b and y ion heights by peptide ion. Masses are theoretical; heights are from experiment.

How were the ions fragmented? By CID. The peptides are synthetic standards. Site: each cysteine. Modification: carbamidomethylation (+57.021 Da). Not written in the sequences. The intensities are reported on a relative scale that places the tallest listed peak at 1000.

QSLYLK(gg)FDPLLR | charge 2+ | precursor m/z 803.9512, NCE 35
498.340(1000) [y4]
760.435(640) [y6]
1002.573(410) [y7]
613.367(280) [y5]
1115.657(180) [y8]
558.332(160) [y8++]
1109.563(140) [b8]
639.864(120) [y9++]
696.406(90) [y10++]
847.467(90) [b6]
1278.720(90) [y9]
994.536(50) [b7]
739.922(40) [y11++]
1432.783(40) [b11]
329.182(30) [b3]
501.790(30) [y7++]
288.203(20) [y2]
492.245(20) [b4]
605.329(20) [b5]
401.287(10) [y3]
1391.805(10) [y10]

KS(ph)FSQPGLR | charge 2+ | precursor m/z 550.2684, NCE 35
442.277(1000) [y4]
804.436(480) [y7]
658.260(310) [b5]
443.169(230) [b3]
971.435(210) [y8]
657.368(130) [y6]
175.119(90) [y1]
486.221(90) [y8++]
570.336(90) [y5]
296.101(80) [b2]
925.418(80) [b8]
530.201(60) [b4]
288.203(50) [y2]
345.224(50) [y3]
378.160(40) [b6++]
402.722(30) [y7++]
755.312(10) [b6]
812.334(10) [b7]

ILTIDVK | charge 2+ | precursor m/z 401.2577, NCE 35
575.340(1000) [y5]
227.175(340) [b2]
246.181(190) [y2]
556.334(130) [b5]
474.292(70) [y4]
688.424(60) [y6]
328.223(30) [b3]
361.208(20) [y3]
344.716(10) [y6++]

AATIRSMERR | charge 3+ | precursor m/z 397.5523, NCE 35
524.788(1000) [y8++]
560.306(338) [y9++]
166.114(221) [y2++]
474.264(191) [y7++]
508.769(177) [b9++]
175.119(132) [y1]
860.429(88) [b8]
143.081(59) [b2]
417.722(44) [y6++]
331.220(29) [y2]
339.671(29) [y5++]
366.197(29) [b7++]
460.263(29) [y3]
230.635(15) [y3++]
244.129(15) [b3]
357.213(15) [b4]
513.314(15) [b5]

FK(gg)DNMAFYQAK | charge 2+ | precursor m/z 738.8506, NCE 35
1087.488(1000) [y9]
727.377(380) [y6]
656.340(370) [y5]
509.272(340) [y4]
972.461(280) [y8]
968.429(240) [b7]
390.214(220) [b2]
821.361(190) [b6]
505.241(160) [b3]
858.418(150) [y7]
665.798(130) [b10++]
1259.551(120) [b9]
1131.493(110) [b8]
346.208(90) [y3]
750.324(90) [b5]
619.283(70) [b4]
1330.589(70) [b10]
328.674(60) [y5++]
218.150(30) [y2]
630.279(30) [b9++]
566.250(20) [b8++]
1329.626(20) [y10]
411.184(10) [b6++]
429.713(10) [y7++]
544.247(10) [y9++]

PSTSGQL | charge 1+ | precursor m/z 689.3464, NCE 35
558.252(1000) [b6]
505.262(480) [y5]
373.172(130) [b4]
592.294(100) [y6]
404.214(80) [y4]
430.193(60) [b5]
286.140(50) [b3]
260.160(40) [y2]
317.182(40) [y3]

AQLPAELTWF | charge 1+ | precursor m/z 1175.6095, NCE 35
1010.531(1000) [b9]
863.430(450) [y7]
824.451(340) [b8]
976.514(190) [y8]
723.404(170) [b7]
610.320(60) [b6]
695.340(60) [y5]

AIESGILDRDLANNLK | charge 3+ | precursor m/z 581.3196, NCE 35
779.415(1000) [y14++]
714.894(240) [y13++]
672.404(100) [y6]
671.378(60) [y12++]
529.783(40) [y9++]
559.320(40) [y5]
185.128(30) [b2]
586.325(30) [y10++]
535.777(20) [b10++]
642.867(20) [y11++]
314.171(10) [b3]
401.203(10) [b4]
472.270(10) [y8++]
592.320(10) [b11++]

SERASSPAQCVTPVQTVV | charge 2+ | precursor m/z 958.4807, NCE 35
1274.579(1000) [b12]
899.941(810) [b17++]
1173.532(490) [b11]
642.382(460) [y6]
618.284(320) [b6]
743.430(320) [y7]
850.443(310) [y16++]
799.883(270) [b15++]
1298.677(270) [y12]
914.433(260) [b9]
842.498(250) [y8]
1470.701(200) [b14]
786.374(100) [b8]
1002.529(100) [y9]
1385.709(60) [y13]
446.261(50) [y4]
1130.587(50) [y10]
531.252(40) [b5]
1074.463(40) [b10]
1598.759(40) [b15]
735.854(30) [b14++]
1472.741(20) [y14]
637.793(10) [b12++]
715.337(10) [b7]